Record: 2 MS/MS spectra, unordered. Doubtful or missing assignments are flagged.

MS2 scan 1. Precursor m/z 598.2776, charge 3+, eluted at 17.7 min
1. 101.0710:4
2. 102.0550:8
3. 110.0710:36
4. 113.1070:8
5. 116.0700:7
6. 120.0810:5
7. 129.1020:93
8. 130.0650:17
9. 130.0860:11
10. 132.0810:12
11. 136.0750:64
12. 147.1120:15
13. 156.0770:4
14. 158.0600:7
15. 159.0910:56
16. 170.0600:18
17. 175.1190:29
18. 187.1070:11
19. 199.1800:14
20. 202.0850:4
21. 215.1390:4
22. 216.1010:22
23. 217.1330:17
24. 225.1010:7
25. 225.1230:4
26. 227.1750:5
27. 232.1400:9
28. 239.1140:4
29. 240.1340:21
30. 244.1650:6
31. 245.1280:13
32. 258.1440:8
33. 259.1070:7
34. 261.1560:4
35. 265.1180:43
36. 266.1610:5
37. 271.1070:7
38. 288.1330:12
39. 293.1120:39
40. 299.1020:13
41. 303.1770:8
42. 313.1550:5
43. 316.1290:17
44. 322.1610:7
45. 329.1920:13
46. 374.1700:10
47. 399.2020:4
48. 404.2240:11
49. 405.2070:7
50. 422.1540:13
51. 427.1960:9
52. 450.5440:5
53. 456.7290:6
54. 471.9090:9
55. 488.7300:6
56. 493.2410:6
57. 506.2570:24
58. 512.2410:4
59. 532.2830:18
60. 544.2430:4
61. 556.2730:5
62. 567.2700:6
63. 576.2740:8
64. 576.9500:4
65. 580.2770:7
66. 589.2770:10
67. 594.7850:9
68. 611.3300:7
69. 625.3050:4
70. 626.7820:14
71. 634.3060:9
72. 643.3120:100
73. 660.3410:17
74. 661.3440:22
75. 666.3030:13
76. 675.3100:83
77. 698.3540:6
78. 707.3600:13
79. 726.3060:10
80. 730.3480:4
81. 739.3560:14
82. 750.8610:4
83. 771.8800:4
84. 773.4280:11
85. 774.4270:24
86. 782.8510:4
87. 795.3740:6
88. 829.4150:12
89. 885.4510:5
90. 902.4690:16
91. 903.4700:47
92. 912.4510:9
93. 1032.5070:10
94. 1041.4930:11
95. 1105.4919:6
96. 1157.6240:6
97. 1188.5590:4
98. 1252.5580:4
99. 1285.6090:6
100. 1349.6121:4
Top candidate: WEKPFEM[Oxidation]K[Carboxymethyl]HTTER (prob. 75%)
Peak identities:
m/z 102.0550: E immonium
m/z 110.0710: H immonium
m/z 120.0810: F immonium
m/z 159.0910: W immonium
m/z 175.1190: y1
m/z 288.1330: a2
m/z 313.1550: y5-H2O²⁺
m/z 316.1290: b2
m/z 322.1610: y5²⁺
m/z 374.1700: int. PFE
m/z 405.2070: y3
m/z 427.1960: b3-NH3
m/z 450.5440: y10³⁺
m/z 456.7290: y7-CH4SO²⁺
m/z 488.7300: y7²⁺
m/z 493.2410: y11³⁺
m/z 506.2570: y4
m/z 544.2430: y8-H2O²⁺
m/z 576.9500: parent-CH4SO³⁺
m/z 594.7850: y9-CH4SO²⁺
m/z 625.3050: y5-H2O
m/z 626.7820: y9²⁺
m/z 643.3120: y5
m/z 666.3030: y10-H2O²⁺
m/z 675.3100: y10²⁺
m/z 707.3600: y11-CH4SO²⁺
m/z 730.3480: y11-H2O²⁺
m/z 739.3560: y11²⁺
m/z 795.3740: y12-NH3²⁺
m/z 829.4150: y6
m/z 912.4510: y7-CH4SO
m/z 1041.4930: y8-CH4SO
m/z 1105.4919: y8
m/z 1188.5590: y9-CH4SO
m/z 1252.5580: y9
m/z 1285.6090: y10-CH4SO
m/z 1349.6121: y10

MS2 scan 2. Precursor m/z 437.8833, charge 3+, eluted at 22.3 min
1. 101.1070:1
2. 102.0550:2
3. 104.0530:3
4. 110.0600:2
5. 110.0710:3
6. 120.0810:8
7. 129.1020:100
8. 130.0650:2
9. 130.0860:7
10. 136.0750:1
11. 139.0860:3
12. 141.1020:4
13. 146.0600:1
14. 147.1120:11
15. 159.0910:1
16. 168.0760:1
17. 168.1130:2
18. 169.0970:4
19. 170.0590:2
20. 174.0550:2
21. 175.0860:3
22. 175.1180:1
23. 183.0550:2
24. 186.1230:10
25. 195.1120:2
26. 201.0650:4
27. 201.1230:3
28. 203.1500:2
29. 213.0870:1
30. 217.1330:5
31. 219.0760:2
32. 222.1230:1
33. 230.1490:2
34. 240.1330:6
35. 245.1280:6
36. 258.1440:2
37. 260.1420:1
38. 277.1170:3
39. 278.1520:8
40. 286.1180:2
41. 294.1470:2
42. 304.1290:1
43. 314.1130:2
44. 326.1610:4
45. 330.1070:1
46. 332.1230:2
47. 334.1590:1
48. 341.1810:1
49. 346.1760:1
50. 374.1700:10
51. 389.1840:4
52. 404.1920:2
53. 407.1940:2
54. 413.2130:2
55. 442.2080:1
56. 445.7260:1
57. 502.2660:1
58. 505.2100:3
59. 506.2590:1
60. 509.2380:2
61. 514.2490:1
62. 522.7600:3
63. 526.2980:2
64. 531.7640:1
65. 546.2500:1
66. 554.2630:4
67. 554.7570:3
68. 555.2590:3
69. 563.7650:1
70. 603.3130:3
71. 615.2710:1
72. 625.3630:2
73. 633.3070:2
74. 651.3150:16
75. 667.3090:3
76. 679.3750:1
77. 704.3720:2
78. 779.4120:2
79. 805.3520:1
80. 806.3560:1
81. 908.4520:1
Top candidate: GKW[Dioxidation]EKPFEMK (prob. 90%)
PTMs: dioxidation on W3
Backbone bonds with an ion: 8 of 9
Organism: Bos taurus
Residues the ladder does not order: G1-K2
Peak identities:
m/z 101.1070: K immonium
m/z 102.0550: E immonium
m/z 104.0530: M immonium
m/z 120.0810: F immonium
m/z 129.1020: y1-H2O
m/z 130.0860: y1-NH3
m/z 147.1120: y1
m/z 159.0910: W immonium
m/z 168.1130: b2-H2O
m/z 169.0970: b2-NH3
m/z 186.1230: b2
m/z 260.1420: y2-H2O
m/z 278.1520: y2
m/z 326.1610: y5²⁺
m/z 374.1700: int. PFE
m/z 389.1840: y3-H2O
m/z 404.1920: b3
m/z 407.1940: y3
m/z 445.7260: y7-H2O²⁺
m/z 502.2660: int. EKPF
m/z 505.2100: int. PFEM
m/z 509.2380: b8-NH3²⁺
m/z 554.2630: y4
m/z 554.7570: y8-H2O²⁺
m/z 555.2590: y8-H2O²⁺+i
m/z 563.7650: y8²⁺
m/z 633.3070: y5-H2O
m/z 651.3150: y5
m/z 779.4120: y6
m/z 908.4520: y7

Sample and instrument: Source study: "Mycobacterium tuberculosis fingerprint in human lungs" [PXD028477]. Species in the dataset: Homo sapiens and Mycobacterium tuberculosis H37Rv. Proof-of-concept study testing whether pulmonary tuberculosis can be diagnosed from exhaled breath condensate (EBC) by detecting Mycobacterium tuberculosis lipids, lipoarabinomannan and proteins. Label-free proteomics compared individual EBCs from smear-positive adult TB patients and culture- or smear-positive children with healthy adults, healthy children and adults with bacterial pneumonia, and followed some children during anti-TB treatment. Conditions of this sample: material: exhaled breath condensate; extract: total protein, trypsin digest. Protease: trypsin. These spectra were measured on Q Exactive HF-X.